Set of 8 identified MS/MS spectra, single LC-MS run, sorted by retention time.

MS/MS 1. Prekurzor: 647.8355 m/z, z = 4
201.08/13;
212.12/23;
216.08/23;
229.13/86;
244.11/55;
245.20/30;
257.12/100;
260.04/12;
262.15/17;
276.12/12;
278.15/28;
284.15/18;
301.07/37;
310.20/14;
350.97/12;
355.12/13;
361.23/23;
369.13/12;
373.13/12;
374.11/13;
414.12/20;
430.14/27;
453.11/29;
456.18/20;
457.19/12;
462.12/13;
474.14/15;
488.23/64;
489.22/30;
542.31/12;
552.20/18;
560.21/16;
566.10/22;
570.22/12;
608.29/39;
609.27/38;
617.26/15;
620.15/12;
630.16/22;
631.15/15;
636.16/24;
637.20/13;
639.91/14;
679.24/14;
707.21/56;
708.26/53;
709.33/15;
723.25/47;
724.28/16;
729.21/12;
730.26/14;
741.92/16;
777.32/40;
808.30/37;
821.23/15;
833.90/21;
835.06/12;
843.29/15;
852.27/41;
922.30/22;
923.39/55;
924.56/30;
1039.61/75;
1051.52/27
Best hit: NGELKPGDKLDSVQALAESFQVSR
Assignment confidence: 90%
Other possibilities: n/a
Explained intensity: 26%
Precursor neutral mass: 2587.313 Da
Order not fixed by the main ion series: N1-E3, P6-A15, F20-Q21, S23-R24
Annotated peaks:
201.08/13 none;
212.12/23 none;
216.08/23 none;
229.13/86 none;
244.11/55 none;
245.20/30 none;
257.12/100 none;
260.04/12 none;
262.15/17 y2;
276.12/12 none;
278.15/28 none;
284.15/18 none;
301.07/37 b3;
310.20/14 none;
350.97/12 none;
355.12/13 none;
361.23/23 y3;
369.13/12 none;
373.13/12 none;
374.11/13 none;
414.12/20 b4;
430.14/27 none;
453.11/29 none;
456.18/20 none;
457.19/12 none;
462.12/13 none;
474.14/15 none;
488.23/64 none;
489.22/30 none;
542.31/12 b5;
552.20/18 none;
560.21/16 none;
566.10/22 none;
570.22/12 none;
608.29/39 none;
609.27/38 none;
617.26/15 none;
620.15/12 none;
630.16/22 none;
631.15/15 none;
636.16/24 y5;
637.20/13 y5 iso1;
639.91/14 none;
679.24/14 b7-NH3;
707.21/56 none;
708.26/53 none;
709.33/15 none;
723.25/47 y6;
724.28/16 y6 iso1;
729.21/12 none;
730.26/14 none;
741.92/16 none;
777.32/40 b15^2;
808.30/37 none;
821.23/15 none;
833.90/21 b16^2;
835.06/12 none;
843.29/15 none;
852.27/41 y7;
922.30/22 b9-NH3;
923.39/55 y8;
924.56/30 y8 iso1;
1039.61/75 none;
1051.52/27 none

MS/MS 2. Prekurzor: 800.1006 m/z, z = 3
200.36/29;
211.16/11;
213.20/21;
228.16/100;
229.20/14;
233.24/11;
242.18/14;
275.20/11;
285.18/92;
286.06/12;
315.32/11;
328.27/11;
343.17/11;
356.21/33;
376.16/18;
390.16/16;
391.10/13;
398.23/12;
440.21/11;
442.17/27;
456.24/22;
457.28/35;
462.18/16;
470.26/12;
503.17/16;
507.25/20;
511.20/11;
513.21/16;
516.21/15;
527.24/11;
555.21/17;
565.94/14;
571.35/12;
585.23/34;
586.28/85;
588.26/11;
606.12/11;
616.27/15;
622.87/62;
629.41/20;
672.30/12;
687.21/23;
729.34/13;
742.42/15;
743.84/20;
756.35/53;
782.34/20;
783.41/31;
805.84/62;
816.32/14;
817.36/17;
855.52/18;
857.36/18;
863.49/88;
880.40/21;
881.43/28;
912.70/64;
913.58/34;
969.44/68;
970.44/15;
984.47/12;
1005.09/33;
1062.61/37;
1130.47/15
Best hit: AGM(+15.99)DALVDVGRPSSIQLAVLVDR
Assignment confidence: 90%
Other possibilities: n/a
Explained intensity: 21%
Precursor neutral mass: 2397.280 Da
Order not fixed by the main ion series: A1-A5, V7-D8, G10-S14, Q16-L17, A18-R23
Annotated peaks:
200.36/29 none;
211.16/11 none;
213.20/21 none;
228.16/100 none;
229.20/14 none;
233.24/11 none;
242.18/14 none;
275.20/11 none;
285.18/92 none;
286.06/12 none;
315.32/11 none;
328.27/11 none;
343.17/11 none;
356.21/33 none;
376.16/18 none;
390.16/16 none;
391.10/13 none;
398.23/12 none;
440.21/11 none;
442.17/27 none;
456.24/22 none;
457.28/35 y8^2;
462.18/16 b5;
470.26/12 none;
503.17/16 none;
507.25/20 none;
511.20/11 none;
513.21/16 none;
516.21/15 none;
527.24/11 none;
555.21/17 none;
565.94/14 none;
571.35/12 none;
585.23/34 none;
586.28/85 none;
588.26/11 none;
606.12/11 none;
616.27/15 none;
622.87/62 none;
629.41/20 none;
672.30/12 y6;
687.21/23 b14^2;
729.34/13 none;
742.42/15 none;
743.84/20 b15^2;
756.35/53 y14^2;
782.34/20 none;
783.41/31 none;
805.84/62 y15^2;
816.32/14 none;
817.36/17 none;
855.52/18 none;
857.36/18 none;
863.49/88 none;
880.40/21 none;
881.43/28 none;
912.70/64 y17^2;
913.58/34 none;
969.44/68 y18^2;
970.44/15 none;
984.47/12 none;
1005.09/33 none;
1062.61/37 none;
1130.47/15 none

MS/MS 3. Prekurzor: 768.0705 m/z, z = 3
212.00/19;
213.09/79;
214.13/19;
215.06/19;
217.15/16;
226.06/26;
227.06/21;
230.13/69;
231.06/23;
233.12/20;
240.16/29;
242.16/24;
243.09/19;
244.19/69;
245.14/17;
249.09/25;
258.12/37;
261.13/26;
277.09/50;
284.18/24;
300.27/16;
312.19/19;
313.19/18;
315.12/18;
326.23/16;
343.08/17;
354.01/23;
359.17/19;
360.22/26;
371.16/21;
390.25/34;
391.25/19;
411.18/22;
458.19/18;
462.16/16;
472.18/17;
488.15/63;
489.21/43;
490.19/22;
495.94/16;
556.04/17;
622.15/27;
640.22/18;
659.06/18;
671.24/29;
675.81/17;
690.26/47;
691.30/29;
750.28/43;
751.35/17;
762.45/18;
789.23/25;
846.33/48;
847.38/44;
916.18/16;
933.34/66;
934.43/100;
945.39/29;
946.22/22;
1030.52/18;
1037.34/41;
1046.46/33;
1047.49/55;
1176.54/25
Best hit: QELGFTEKLPDVSELQPFPK
Assignment confidence: 90%
Other possibilities: n/a
Explained intensity: 23%
Precursor neutral mass: 2301.190 Da
Order not fixed by the main ion series: Q1-E2, G4-K8, P10-V12, S13-Q16, P17-F18, P19-K20
Annotated peaks:
212.00/19 none;
213.09/79 none;
214.13/19 none;
215.06/19 none;
217.15/16 none;
226.06/26 y2-H2O;
227.06/21 none;
230.13/69 a2;
231.06/23 none;
233.12/20 none;
240.16/29 none;
242.16/24 none;
243.09/19 none;
244.19/69 y2;
245.14/17 none;
249.09/25 none;
258.12/37 b2;
261.13/26 none;
277.09/50 none;
284.18/24 none;
300.27/16 none;
312.19/19 none;
313.19/18 none;
315.12/18 none;
326.23/16 none;
343.08/17 a3;
354.01/23 none;
359.17/19 none;
360.22/26 none;
371.16/21 b3;
390.25/34 none;
391.25/19 none;
411.18/22 none;
458.19/18 none;
462.16/16 none;
472.18/17 none;
488.15/63 y4;
489.21/43 none;
490.19/22 none;
495.94/16 none;
556.04/17 none;
622.15/27 none;
640.22/18 none;
659.06/18 none;
671.24/29 none;
675.81/17 none;
690.26/47 none;
691.30/29 none;
750.28/43 none;
751.35/17 none;
762.45/18 none;
789.23/25 none;
846.33/48 none;
847.38/44 none;
916.18/16 none;
933.34/66 b8;
934.43/100 none;
945.39/29 y8;
946.22/22 none;
1030.52/18 none;
1037.34/41 none;
1046.46/33 b9;
1047.49/55 none;
1176.54/25 none

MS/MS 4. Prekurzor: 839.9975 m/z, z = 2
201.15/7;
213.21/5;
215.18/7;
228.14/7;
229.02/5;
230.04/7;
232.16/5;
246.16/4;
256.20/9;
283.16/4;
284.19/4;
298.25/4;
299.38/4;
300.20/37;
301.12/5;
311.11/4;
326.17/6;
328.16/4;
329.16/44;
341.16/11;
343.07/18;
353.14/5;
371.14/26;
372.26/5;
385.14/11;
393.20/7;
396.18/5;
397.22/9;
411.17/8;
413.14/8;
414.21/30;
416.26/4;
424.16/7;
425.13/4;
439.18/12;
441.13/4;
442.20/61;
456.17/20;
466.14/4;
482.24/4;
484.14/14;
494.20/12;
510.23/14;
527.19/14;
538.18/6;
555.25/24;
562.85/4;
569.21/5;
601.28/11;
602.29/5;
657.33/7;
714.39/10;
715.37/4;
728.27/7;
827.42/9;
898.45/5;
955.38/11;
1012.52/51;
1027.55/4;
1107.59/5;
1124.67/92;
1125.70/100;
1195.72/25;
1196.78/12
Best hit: LADIAAPSILLGQAIGR
Assignment confidence: 99%
Other possibilities: n/a
Explained intensity: 40%
Precursor neutral mass: 1677.980 Da
Order not fixed by the main ion series: L1-D3, S8-I9, G12-Q13, A14-I15, G16-R17
Annotated peaks:
201.15/7 none;
213.21/5 none;
215.18/7 none;
228.14/7 none;
229.02/5 none;
230.04/7 none;
232.16/5 y2;
246.16/4 none;
256.20/9 none;
283.16/4 none;
284.19/4 none;
298.25/4 none;
299.38/4 none;
300.20/37 b3;
301.12/5 none;
311.11/4 none;
326.17/6 none;
328.16/4 y3-NH3;
329.16/44 none;
341.16/11 none;
343.07/18 none;
353.14/5 none;
371.14/26 none;
372.26/5 none;
385.14/11 a4;
393.20/7 none;
396.18/5 b4-NH3;
397.22/9 none;
411.17/8 none;
413.14/8 b4;
414.21/30 y8^2;
416.26/4 y4;
424.16/7 none;
425.13/4 none;
439.18/12 none;
441.13/4 none;
442.20/61 none;
456.17/20 a5;
466.14/4 b5-H2O;
482.24/4 none;
484.14/14 b5;
494.20/12 none;
510.23/14 none;
527.19/14 a6 or y5-NH3;
538.18/6 none;
555.25/24 b6;
562.85/4 y11^2;
569.21/5 none;
601.28/11 y6;
602.29/5 y6 iso1;
657.33/7 none;
714.39/10 y7;
715.37/4 y7 iso1;
728.27/7 none;
827.42/9 y8;
898.45/5 none;
955.38/11 none;
1012.52/51 none;
1027.55/4 y10;
1107.59/5 none;
1124.67/92 y11;
1125.70/100 none;
1195.72/25 y12;
1196.78/12 y12 iso1

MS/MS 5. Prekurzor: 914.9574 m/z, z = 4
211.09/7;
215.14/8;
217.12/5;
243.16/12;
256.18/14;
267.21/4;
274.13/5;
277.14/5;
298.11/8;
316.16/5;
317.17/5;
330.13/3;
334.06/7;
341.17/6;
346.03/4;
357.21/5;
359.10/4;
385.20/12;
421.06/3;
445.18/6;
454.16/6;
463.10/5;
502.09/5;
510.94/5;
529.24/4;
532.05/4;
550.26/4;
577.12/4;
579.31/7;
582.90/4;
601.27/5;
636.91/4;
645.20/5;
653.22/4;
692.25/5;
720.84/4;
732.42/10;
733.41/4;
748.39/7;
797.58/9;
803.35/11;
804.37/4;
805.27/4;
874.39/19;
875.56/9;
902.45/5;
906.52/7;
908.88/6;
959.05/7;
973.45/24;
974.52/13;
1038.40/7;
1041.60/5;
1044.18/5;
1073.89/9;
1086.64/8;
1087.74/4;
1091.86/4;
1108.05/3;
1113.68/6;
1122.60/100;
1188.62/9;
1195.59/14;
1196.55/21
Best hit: AALESEGFESVFFPAEAAHDLSHQIVAASSNGLVR
Assignment confidence: 99%
Other possibilities: n/a
Explained intensity: 32%
Precursor neutral mass: 3655.800 Da
Order not fixed by the main ion series: A1-L3, S5-E6, G7-F8, E9-F12, F13-P14, A15-Q24, I25-V26, S29-L33, V34-R35
Annotated peaks:
211.09/7 none;
215.14/8 none;
217.12/5 none;
243.16/12 none;
256.18/14 b3;
267.21/4 none;
274.13/5 y2;
277.14/5 none;
298.11/8 none;
316.16/5 none;
317.17/5 none;
330.13/3 none;
334.06/7 none;
341.17/6 none;
346.03/4 none;
357.21/5 a4;
359.10/4 none;
385.20/12 b4;
421.06/3 none;
445.18/6 none;
454.16/6 none;
463.10/5 none;
502.09/5 none;
510.94/5 none;
529.24/4 none;
532.05/4 none;
550.26/4 none;
577.12/4 none;
579.31/7 none;
582.90/4 none;
601.27/5 b6;
636.91/4 none;
645.20/5 none;
653.22/4 none;
692.25/5 none;
720.84/4 none;
732.42/10 y7;
733.41/4 y7 iso1;
748.39/7 none;
797.58/9 y23^3;
803.35/11 y8;
804.37/4 y8 iso1;
805.27/4 b8;
874.39/19 y9;
875.56/9 y9 iso1;
902.45/5 none;
906.52/7 none;
908.88/6 none;
959.05/7 none;
973.45/24 y10 or y19^2;
974.52/13 none;
1038.40/7 none;
1041.60/5 none;
1044.18/5 none;
1073.89/9 y21^2;
1086.64/8 y11;
1087.74/4 y11 iso1;
1091.86/4 none;
1108.05/3 none;
1113.68/6 none;
1122.60/100 none;
1188.62/9 none;
1195.59/14 y23^2;
1196.55/21 none

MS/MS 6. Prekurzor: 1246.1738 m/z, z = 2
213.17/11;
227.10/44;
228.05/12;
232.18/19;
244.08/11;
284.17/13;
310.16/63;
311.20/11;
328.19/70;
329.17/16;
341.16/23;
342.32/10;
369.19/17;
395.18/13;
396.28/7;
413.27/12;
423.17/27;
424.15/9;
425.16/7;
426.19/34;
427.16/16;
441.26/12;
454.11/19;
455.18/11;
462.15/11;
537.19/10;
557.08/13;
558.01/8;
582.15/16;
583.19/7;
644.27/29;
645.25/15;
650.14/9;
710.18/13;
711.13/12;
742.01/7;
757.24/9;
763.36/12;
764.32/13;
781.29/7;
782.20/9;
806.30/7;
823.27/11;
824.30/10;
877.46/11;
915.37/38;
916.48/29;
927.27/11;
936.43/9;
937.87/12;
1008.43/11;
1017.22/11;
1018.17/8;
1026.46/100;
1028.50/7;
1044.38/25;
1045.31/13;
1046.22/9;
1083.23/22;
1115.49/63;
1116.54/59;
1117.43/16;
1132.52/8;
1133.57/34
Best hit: LLTLPENIQQLIAEGTLSMGHGR
Assignment confidence: 99%
Other possibilities: n/a
Explained intensity: 59%
Precursor neutral mass: 2490.333 Da
Order not fixed by the main ion series: P5-N7, I8-I12, G15-T16, S18-M19, G22-R23
Annotated peaks:
213.17/11 none;
227.10/44 b2;
228.05/12 none;
232.18/19 y2;
244.08/11 none;
284.17/13 none;
310.16/63 b3-H2O;
311.20/11 none;
328.19/70 b3;
329.17/16 none;
341.16/23 none;
342.32/10 none;
369.19/17 y3;
395.18/13 none;
396.28/7 none;
413.27/12 a4;
423.17/27 b4-H2O;
424.15/9 b4-H2O iso1;
425.16/7 none;
426.19/34 y4;
427.16/16 none;
441.26/12 b4;
454.11/19 none;
455.18/11 none;
462.15/11 none;
537.19/10 none;
557.08/13 none;
558.01/8 none;
582.15/16 none;
583.19/7 none;
644.27/29 y6;
645.25/15 y6 iso1;
650.14/9 none;
710.18/13 none;
711.13/12 none;
742.01/7 none;
757.24/9 y7;
763.36/12 b7-H2O;
764.32/13 b7-NH3;
781.29/7 b7;
782.20/9 none;
806.30/7 none;
823.27/11 none;
824.30/10 none;
877.46/11 b8-NH3;
915.37/38 y9;
916.48/29 y9 iso1;
927.27/11 none;
936.43/9 none;
937.87/12 none;
1008.43/11 none;
1017.22/11 none;
1018.17/8 none;
1026.46/100 y19^2 or y10-H2O;
1028.50/7 none;
1044.38/25 y10;
1045.31/13 y10 iso1;
1046.22/9 none;
1083.23/22 none;
1115.49/63 y11;
1116.54/59 none;
1117.43/16 none;
1132.52/8 b10-H2O;
1133.57/34 b10-NH3 or y21^2

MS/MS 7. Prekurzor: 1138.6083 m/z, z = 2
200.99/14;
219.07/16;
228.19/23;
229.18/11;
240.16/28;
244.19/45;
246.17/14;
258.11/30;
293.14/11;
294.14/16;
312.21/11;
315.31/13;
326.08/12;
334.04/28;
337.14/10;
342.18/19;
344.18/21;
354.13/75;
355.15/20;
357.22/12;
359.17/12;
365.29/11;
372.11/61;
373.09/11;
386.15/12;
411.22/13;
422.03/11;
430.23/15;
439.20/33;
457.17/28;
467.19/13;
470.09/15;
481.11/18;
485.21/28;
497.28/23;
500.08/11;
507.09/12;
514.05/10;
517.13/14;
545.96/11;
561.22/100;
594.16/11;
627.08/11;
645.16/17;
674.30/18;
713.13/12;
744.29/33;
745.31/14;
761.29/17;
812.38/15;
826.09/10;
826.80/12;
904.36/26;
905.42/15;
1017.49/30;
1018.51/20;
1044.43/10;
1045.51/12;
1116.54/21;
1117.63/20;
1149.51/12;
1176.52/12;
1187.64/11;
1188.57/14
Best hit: EQNIPMLDQAGVFYTVLIPK
Assignment confidence: 90%
Other possibilities: n/a
Explained intensity: 29%
Precursor neutral mass: 2275.202 Da
Order not fixed by the main ion series: E1-Q2, P5-M6, L7-L17, P19-K20
Annotated peaks:
200.99/14 none;
219.07/16 none;
228.19/23 none;
229.18/11 none;
240.16/28 b2-H2O;
244.19/45 y2;
246.17/14 none;
258.11/30 b2;
293.14/11 none;
294.14/16 none;
312.21/11 none;
315.31/13 none;
326.08/12 none;
334.04/28 none;
337.14/10 none;
342.18/19 none;
344.18/21 a3;
354.13/75 b3-H2O;
355.15/20 none;
357.22/12 y3;
359.17/12 none;
365.29/11 none;
372.11/61 b3;
373.09/11 b3 iso1;
386.15/12 none;
411.22/13 none;
422.03/11 none;
430.23/15 none;
439.20/33 none;
457.17/28 a4;
467.19/13 b4-H2O;
470.09/15 none;
481.11/18 none;
485.21/28 b4;
497.28/23 none;
500.08/11 none;
507.09/12 none;
514.05/10 none;
517.13/14 none;
545.96/11 none;
561.22/100 none;
594.16/11 none;
627.08/11 none;
645.16/17 none;
674.30/18 none;
713.13/12 b6;
744.29/33 none;
745.31/14 none;
761.29/17 none;
812.38/15 none;
826.09/10 none;
826.80/12 none;
904.36/26 none;
905.42/15 none;
1017.49/30 none;
1018.51/20 none;
1044.43/10 none;
1045.51/12 none;
1116.54/21 none;
1117.63/20 none;
1149.51/12 none;
1176.52/12 none;
1187.64/11 none;
1188.57/14 none

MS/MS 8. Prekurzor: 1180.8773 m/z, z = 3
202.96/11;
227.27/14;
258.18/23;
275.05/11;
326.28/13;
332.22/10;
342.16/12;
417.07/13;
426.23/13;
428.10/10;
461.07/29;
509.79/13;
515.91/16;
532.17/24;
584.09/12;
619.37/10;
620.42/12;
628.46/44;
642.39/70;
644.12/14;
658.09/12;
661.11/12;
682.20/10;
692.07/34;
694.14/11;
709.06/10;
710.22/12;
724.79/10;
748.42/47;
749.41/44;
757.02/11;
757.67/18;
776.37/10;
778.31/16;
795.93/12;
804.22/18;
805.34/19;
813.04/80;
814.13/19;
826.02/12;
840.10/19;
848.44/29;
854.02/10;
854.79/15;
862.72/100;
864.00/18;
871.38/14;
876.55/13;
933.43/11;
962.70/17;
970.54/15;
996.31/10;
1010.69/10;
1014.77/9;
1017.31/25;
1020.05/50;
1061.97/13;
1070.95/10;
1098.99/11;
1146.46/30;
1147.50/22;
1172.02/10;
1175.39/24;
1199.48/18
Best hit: DGADREPLYEHVNQVWETFEETFSEAWQK
Assignment confidence: 99%
Other possibilities: n/a
Explained intensity: 46%
Precursor neutral mass: 3539.610 Da
Order not fixed by the main ion series: D1-E6, P7-Y9, N13-Q14, W16-E17, T18-E21, T22-F23, Q28-K29
Annotated peaks:
202.96/11 none;
227.27/14 none;
258.18/23 b5^2 or y2-NH3;
275.05/11 y2;
326.28/13 none;
332.22/10 none;
342.16/12 none;
417.07/13 none;
426.23/13 none;
428.10/10 none;
461.07/29 y3;
509.79/13 none;
515.91/16 none;
532.17/24 y4;
584.09/12 none;
619.37/10 none;
620.42/12 none;
628.46/44 none;
642.39/70 b11^2;
644.12/14 b6;
658.09/12 none;
661.11/12 y5;
682.20/10 none;
692.07/34 b12^2;
694.14/11 none;
709.06/10 none;
710.22/12 none;
724.79/10 none;
748.42/47 y6;
749.41/44 none;
757.02/11 none;
757.67/18 none;
776.37/10 none;
778.31/16 none;
795.93/12 none;
804.22/18 none;
805.34/19 none;
813.04/80 b14^2;
814.13/19 none;
826.02/12 none;
840.10/19 none;
848.44/29 none;
854.02/10 none;
854.79/15 none;
862.72/100 b15^2;
864.00/18 none;
871.38/14 none;
876.55/13 none;
933.43/11 none;
962.70/17 none;
970.54/15 none;
996.31/10 y8;
1010.69/10 none;
1014.77/9 none;
1017.31/25 b9;
1020.05/50 b17^2;
1061.97/13 none;
1070.95/10 b18^2 or y17-H2O^2;
1098.99/11 none;
1146.46/30 b10;
1147.50/22 b10 iso1;
1172.02/10 none;
1175.39/24 none;
1199.48/18 none

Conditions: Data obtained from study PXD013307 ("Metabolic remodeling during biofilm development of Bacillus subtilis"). The sample was obtained from Bacillus subtilis subsp. subtilis NCIB 3610 = ATCC 6051 = DSM 10. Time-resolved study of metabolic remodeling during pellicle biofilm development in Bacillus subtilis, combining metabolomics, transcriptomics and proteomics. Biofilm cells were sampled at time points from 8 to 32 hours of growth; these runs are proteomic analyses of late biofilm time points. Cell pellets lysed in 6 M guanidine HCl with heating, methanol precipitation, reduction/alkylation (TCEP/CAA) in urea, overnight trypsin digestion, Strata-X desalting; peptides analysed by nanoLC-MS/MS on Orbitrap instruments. Recorded for this sample: strain: NCIB 3610; material: pellicle biofilm cells; time: 28 h. Digestion was done with trypsin. Dissociation method: HCD. Fragment tolerance: 0.5 m/z.